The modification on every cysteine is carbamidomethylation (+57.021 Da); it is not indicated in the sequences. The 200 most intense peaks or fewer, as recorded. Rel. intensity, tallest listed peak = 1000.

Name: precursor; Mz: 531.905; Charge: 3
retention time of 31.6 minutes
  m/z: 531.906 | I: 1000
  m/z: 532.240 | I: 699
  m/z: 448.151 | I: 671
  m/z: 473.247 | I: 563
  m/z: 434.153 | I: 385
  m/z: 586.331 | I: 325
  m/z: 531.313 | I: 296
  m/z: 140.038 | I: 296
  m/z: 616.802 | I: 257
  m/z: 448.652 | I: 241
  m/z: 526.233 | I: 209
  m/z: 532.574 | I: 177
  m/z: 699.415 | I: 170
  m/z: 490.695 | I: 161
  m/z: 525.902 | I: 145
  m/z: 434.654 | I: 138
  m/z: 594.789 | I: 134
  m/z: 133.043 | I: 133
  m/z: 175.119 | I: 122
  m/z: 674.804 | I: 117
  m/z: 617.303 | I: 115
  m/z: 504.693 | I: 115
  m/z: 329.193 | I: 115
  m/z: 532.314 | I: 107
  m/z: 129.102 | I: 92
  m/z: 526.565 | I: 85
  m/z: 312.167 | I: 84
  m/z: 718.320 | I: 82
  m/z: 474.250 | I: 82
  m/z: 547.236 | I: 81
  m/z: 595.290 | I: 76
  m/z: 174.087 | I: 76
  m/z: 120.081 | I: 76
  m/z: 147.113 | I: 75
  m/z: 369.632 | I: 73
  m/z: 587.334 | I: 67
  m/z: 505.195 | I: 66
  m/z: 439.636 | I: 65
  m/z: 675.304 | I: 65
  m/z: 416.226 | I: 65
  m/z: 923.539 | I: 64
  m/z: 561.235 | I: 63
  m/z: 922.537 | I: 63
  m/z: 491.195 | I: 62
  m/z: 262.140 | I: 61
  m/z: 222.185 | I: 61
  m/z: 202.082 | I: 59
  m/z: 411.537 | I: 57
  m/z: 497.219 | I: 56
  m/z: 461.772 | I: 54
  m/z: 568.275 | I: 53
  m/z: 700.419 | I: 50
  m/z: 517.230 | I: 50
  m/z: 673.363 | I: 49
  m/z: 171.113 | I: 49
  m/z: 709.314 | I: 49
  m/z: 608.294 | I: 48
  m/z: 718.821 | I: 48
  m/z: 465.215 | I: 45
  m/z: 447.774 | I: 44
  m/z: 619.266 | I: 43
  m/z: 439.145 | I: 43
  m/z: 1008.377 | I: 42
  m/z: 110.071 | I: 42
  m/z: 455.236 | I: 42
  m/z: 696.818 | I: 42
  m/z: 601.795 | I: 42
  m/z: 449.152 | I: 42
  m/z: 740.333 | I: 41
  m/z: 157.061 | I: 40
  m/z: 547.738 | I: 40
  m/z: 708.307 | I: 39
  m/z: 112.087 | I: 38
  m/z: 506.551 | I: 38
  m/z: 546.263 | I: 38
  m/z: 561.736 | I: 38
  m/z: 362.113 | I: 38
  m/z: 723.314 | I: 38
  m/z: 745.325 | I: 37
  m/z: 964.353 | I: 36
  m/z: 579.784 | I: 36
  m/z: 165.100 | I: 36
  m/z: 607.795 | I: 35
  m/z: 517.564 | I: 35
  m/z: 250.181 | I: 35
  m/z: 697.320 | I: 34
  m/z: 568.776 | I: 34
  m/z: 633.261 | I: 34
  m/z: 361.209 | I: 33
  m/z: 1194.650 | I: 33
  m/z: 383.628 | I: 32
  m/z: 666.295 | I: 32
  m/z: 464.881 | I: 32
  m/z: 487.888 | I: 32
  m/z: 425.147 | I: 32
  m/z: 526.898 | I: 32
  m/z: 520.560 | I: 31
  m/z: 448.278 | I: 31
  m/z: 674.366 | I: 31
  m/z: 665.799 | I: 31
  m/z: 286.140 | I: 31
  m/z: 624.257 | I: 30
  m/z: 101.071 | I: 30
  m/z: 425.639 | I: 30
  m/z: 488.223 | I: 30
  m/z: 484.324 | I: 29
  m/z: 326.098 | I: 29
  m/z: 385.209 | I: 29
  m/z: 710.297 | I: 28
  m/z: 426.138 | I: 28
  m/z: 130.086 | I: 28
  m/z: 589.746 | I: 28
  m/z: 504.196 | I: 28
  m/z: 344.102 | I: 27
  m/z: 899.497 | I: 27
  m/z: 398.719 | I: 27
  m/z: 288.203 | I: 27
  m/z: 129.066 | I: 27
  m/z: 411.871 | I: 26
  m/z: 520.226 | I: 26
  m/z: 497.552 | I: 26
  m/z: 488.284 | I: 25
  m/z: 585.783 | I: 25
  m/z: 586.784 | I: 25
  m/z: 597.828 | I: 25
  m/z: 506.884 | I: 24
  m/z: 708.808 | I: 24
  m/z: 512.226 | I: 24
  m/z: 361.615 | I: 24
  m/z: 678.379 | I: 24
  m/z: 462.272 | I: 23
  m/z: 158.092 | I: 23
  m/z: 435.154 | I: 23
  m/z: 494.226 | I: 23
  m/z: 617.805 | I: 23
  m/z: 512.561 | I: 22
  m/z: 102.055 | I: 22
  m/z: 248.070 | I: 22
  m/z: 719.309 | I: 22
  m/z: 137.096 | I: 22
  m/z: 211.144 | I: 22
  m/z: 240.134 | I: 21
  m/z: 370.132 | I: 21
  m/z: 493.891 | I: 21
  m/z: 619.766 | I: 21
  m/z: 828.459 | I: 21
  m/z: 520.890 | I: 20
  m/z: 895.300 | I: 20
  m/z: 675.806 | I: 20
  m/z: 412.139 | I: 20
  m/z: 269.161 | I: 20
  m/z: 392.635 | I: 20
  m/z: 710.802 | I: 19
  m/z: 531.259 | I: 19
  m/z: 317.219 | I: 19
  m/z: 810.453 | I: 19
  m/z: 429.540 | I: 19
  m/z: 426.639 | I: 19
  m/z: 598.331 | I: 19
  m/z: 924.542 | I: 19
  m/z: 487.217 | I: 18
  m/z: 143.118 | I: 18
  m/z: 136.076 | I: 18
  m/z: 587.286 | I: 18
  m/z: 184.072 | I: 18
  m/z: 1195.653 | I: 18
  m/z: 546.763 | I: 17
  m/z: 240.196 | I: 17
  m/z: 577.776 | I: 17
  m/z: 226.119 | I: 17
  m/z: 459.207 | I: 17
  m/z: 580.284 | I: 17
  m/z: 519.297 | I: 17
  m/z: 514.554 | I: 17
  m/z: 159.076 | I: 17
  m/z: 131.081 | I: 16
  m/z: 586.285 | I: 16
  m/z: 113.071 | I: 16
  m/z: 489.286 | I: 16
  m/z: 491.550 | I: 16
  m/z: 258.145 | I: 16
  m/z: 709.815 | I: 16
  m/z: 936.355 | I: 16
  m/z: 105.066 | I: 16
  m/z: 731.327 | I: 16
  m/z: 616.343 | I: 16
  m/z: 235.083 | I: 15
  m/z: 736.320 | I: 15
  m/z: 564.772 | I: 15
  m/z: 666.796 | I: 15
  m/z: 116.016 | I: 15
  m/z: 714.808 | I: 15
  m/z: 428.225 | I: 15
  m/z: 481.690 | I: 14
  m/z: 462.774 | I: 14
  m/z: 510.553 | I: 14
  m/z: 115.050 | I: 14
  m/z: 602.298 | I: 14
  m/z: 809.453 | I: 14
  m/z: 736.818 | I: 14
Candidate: NSCPPTAELLGSPGR with a calcium ion in place of two protons (+37.947 Da) (unlocalised) (high, 90%)
Source protein: Glutathione peroxidase 3 (Gpx3, P46412)
Residues: 154-168
Neutral mass: 1592.693 Da
Fragment assignments:
175.119,y1+
329.193,y3+
165.100,y3++
416.226,y4+
473.247,y5+
586.331,y6+
699.415,y7+
568.275,y11++
616.802,y12++
411.537,y12+++
696.818,y13++
464.881,y13+++
740.333,y14++
493.891,y14+++
202.082,b2+
362.113,b3+
895.300,b8+
1008.377,b9+
158.092,y1-NH3+
312.167,y3-NH3+
455.236,y5-H2O+
607.795,y12-H2O++
608.294,y12-NH3++
731.327,y14-H2O++
184.072,b2-H2O+
344.102,b3-H2O+
710.297,b7-H2O+
174.087,a2+
525.902,prec-H2O+++
526.233,prec-NH3+++
531.906,prec+++
240.134,internal LGS-H2O
258.145,internal LGS
112.087,Imm-R-NH3
133.043,Imm-C(cam)
411.871,y12+++ isotope
465.215,y13+++ isotope
474.250,y5+ isotope
494.226,y14+++ isotope
526.565,prec-NH3+++ isotope
526.898,prec-NH3+++ 2nd isotope
532.240,prec+++ isotope
532.574,prec+++ 2nd isotope
568.776,y11++ isotope
587.334,y6+ isotope
617.303,y12++ isotope
617.805,y12++ 2nd isotope
697.320,y13++ isotope
700.419,y7+ isotope

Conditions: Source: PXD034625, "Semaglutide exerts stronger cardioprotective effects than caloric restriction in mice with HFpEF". Biological source: Mus musculus. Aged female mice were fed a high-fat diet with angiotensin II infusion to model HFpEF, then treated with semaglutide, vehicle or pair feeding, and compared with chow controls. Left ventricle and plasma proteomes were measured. Experimental condition: material: blood plasma. Digestion protease: trypsin. Spectra were acquired by HCD fragmentation.